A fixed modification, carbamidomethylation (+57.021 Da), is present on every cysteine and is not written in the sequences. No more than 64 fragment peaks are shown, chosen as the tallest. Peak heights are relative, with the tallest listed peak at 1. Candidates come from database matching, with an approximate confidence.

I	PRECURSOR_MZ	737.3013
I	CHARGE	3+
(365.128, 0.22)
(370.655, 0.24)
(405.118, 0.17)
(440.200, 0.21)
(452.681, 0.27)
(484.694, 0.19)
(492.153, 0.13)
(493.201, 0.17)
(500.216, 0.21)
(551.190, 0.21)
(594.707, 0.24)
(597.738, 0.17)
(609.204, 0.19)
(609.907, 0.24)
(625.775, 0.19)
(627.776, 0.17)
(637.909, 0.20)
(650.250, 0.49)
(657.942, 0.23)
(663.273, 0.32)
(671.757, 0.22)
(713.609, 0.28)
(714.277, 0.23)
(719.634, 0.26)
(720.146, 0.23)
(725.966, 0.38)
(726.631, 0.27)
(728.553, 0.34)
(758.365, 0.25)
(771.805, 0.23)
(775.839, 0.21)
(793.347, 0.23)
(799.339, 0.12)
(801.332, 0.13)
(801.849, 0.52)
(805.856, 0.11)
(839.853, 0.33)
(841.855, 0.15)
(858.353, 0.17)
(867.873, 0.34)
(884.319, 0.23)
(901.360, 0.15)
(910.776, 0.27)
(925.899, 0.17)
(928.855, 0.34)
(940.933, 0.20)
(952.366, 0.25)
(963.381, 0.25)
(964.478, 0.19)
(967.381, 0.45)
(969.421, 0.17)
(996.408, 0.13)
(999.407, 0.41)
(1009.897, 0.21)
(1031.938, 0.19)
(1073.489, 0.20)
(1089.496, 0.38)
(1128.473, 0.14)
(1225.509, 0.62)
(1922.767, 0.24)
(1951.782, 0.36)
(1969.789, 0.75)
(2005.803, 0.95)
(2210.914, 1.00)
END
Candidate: GFNCESK[Hex]PEAEETCFDK (prob. 0.40)
Peak annotations: y6+ at 799.339; y8+ at 999.407; y8++ at 500.216; y9+ at 1128.473; y10+ at 1225.509; y12++ at 801.849; y15+ at 2005.803; b7++ at 493.201; b14++ at 901.360; y12-NH3++ at 793.347; b7-H2O+ at 967.381; b7-NH3++ at 484.694; b9-NH3++ at 597.738

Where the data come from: The sample was sourced from Homo sapiens. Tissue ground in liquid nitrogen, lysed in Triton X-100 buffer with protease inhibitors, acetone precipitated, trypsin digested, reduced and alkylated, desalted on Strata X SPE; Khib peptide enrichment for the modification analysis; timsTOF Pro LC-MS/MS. Digestion enzyme: trypsin. MS instrument: timsTOF Pro. Fragment m/z values are singly charged equivalents where a charge could be assigned, and as recorded otherwise.